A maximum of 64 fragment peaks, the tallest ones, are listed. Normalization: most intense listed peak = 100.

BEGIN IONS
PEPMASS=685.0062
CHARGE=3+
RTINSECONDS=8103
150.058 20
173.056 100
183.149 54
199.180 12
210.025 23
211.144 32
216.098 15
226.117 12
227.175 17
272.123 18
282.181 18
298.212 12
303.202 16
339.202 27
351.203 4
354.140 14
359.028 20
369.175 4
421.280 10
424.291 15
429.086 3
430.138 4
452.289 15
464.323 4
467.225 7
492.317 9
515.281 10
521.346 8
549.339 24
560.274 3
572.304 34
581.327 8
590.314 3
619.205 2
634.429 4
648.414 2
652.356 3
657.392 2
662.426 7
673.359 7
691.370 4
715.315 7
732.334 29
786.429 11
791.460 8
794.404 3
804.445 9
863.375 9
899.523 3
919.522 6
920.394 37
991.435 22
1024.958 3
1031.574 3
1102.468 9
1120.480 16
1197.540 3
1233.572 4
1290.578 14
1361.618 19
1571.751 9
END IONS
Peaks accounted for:
| m/z | ion |
|---|---|
| 173.056 | b1 |
| 183.149 | internal PL-CO |
| 211.144 | internal PL |
| 272.123 | b2 |
| 282.181 | internal PIA |
| 303.202 | y3 |
| 339.202 | internal PIAG |
| 369.175 | b3 |
| 421.280 | internal PLPI |
| 430.138 | internal C[+57.0215]GPD |
| 452.289 | internal PIAGI |
| 492.317 | internal PLPIA |
| 515.281 | y5 |
| 549.339 | internal PLPIAG |
| 572.304 | y6 |
| 581.327 | internal PIAGIE |
| 715.315 | y7-NH3 |
| 732.334 | y7 |
| 863.375 | y8 |
| 920.394 | y9 |
| 991.435 | y10 |
| 1102.468 | y11-H2O |
| 1120.480 | y11 |
| 1290.578 | y13 |
| 1361.618 | y14 |
| 1571.751 | y16 |
ID: [+43.0058]-EVPLPIAGIEAGMC[+57.0215]GPDGVK - 90%
PTMs: carbamylation on the N-terminus and carbamidomethylation on C14; Molecular formula: C88H145N23O29S2; Calculated mass: 2052.0020 Da; Bonds covered: 14 of 19; Source protein: Hemopexin (hpxb, A0A1S3MVQ2); Organism: Salmo salar; Measured neutral mass: 2051.997 Da

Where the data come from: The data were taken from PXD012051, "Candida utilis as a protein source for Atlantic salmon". The analysed material came from Salmo salar. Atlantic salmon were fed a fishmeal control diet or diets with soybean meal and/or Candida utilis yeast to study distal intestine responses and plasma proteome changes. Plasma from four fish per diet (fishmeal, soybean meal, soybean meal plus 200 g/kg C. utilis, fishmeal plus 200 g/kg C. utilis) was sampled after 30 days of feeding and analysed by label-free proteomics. Recorded for this sample: material: blood plasma. The peptides come from proteins digested with trypsin. The mass spectrometer used for acquisition was Q Exactive.